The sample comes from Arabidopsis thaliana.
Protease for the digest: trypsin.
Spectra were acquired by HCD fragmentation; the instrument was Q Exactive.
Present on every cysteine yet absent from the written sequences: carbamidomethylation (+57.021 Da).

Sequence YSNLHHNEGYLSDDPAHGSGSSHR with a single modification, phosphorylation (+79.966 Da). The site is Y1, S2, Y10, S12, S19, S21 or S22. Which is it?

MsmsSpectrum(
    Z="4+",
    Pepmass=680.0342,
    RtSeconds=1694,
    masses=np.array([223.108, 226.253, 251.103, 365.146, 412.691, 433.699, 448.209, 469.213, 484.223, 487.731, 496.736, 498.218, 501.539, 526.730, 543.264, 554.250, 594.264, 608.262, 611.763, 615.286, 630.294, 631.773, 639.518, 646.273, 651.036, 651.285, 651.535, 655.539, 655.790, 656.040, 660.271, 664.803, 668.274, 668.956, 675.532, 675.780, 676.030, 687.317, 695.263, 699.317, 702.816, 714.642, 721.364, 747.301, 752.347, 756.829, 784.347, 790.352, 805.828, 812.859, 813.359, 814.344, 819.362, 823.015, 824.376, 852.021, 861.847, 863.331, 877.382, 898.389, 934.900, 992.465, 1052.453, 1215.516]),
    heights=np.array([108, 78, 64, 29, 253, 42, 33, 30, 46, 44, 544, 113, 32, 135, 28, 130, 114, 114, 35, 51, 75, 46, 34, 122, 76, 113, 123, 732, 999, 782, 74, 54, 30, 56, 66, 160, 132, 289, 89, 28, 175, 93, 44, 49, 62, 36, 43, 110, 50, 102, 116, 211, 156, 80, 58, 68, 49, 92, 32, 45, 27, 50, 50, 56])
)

ion(s): b10²⁺ at 608.262, y13²⁺ at 695.263 and b10 at 1215.516 | fits: S12 | does not fit: Y10. Localization to S12 is in line with y8²⁺ at 412.691, y10²⁺ at 496.736 and y7 at 687.317; localization to S19 is not. With the modification on S12 there is a fit to y8²⁺ at 412.691, y10²⁺ at 496.736 and y7 at 687.317; with it on S21 there is not. The answer is S12, corresponding to YSNLHHNEGYLS[Phospho]DDPAHGSGSSHR.

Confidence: secure
Fragment annotation:
| m/z | ion |
|---|---|
| 543.264 | y5 |
| 630.294 | y6 |
| 687.317 | y7 |
| 824.376 | y8 |
| 412.691 | y8²⁺ |
| 448.209 | y9²⁺ |
| 992.465 | y10 |
| 496.736 | y10²⁺ |
| 554.250 | y11²⁺ |
| 611.763 | y12²⁺ |
| 695.263 | y13²⁺ |
| 501.539 | y14³⁺ |
| 861.847 | y16²⁺ |
| 747.301 | y20³⁺ |
| 823.015 | y22³⁺ |
| 852.021 | y23³⁺ |
| 251.103 | b2 |
| 365.146 | b3 |
| 615.286 | b5 |
| 752.347 | b6 |
| 433.699 | b7²⁺ |
| 498.218 | b8²⁺ |
| 1052.453 | b9 |
| 526.730 | b9²⁺ |
| 1215.516 | b10 |
| 608.262 | b10²⁺ |
| 664.803 | b11²⁺ |
| 863.331 | b14²⁺ |
| 469.213 | y4-NH3 |
| 487.731 | y10-H2O²⁺ |
| 646.273 | y13-H3PO4²⁺ |
| 702.816 | y14-H3PO4²⁺ |
| 784.347 | y15-H3PO4²⁺ |
| 812.859 | y16-H3PO4²⁺ |
| 877.382 | y17-H3PO4²⁺ |
| 699.317 | b12-H3PO4²⁺ |
| 756.829 | b13-H3PO4²⁺ |
| 814.344 | b14-H3PO4²⁺ |
| 898.389 | b16-H3PO4²⁺ |
| 223.108 | a2 |
| 655.539 | precursor-H3PO4⁴⁺ |
| 675.532 | precursor-H2O⁴⁺ |
| 675.780 | precursor-NH3⁴⁺ |
| 655.790 | precursor-H3PO4⁴⁺ 13C |
| 656.040 | precursor-H3PO4⁴⁺ 13C2 |
| 676.030 | precursor-NH3⁴⁺ 13C |
| 813.359 | y16-H3PO4²⁺ 13C |